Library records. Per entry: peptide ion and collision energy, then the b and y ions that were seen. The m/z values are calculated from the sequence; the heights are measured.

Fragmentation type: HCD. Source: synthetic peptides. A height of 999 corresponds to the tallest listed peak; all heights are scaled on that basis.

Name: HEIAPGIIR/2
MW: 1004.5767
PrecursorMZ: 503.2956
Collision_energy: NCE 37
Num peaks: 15
175.119 400 y1
226.119 30 b4++
267.109 809 b2
278.184 30 y5++
288.203 50 y2
380.193 140 b3
401.287 20 y3
451.230 80 b4
458.309 60 y4
555.361 539 y5
605.304 40 b6
626.398 490 y6
718.388 30 b7
739.482 999 y7
868.525 639 y8

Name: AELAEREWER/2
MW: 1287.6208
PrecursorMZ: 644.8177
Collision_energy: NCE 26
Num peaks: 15
175.119 480 y1
201.087 190 b2
304.162 20 y2
314.171 120 b3
388.196 350 y5++
488.236 20 y7++
490.241 240 y3
514.251 20 b5
544.778 999 y8++
557.762 30 b9++
619.283 70 y4
670.352 50 b6
799.394 160 b7
985.474 70 b8
1114.516 470 b9

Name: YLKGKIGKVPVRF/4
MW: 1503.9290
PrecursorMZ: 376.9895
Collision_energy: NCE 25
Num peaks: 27
249.162 260 y6+++
259.658 699 y4++
277.155 50 b2
295.687 10 b5++
296.860 10 b8+++
305.864 30 y8+++
309.192 50 y5++
322.187 70 y2
329.883 120 b9+++
352.229 20 b6++
362.234 30 b10+++
373.240 40 y6++
401.750 90 y7++
410.268 190 y11+++
421.256 190 y3
444.787 240 b8++
447.291 10 b12+++
447.962 450 y12+++
458.292 70 y8++
462.271 10 b4
494.321 100 b9++
518.309 999 y4
550.851 170 y10++
590.366 20 b5
614.898 80 y11++
617.377 70 y5
802.493 20 y7

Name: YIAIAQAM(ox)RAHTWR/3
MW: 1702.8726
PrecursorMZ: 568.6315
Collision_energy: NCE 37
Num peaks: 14
175.119 579 y1
277.155 789 b2
348.192 315 b3
361.198 105 y2
413.725 53 y6++
462.246 105 y3
522.761 53 y8++
586.791 158 y9++
599.305 105 y4
622.309 421 y10++
670.342 263 y5
678.851 210 y11++
714.370 999 y12++
770.912 105 y13++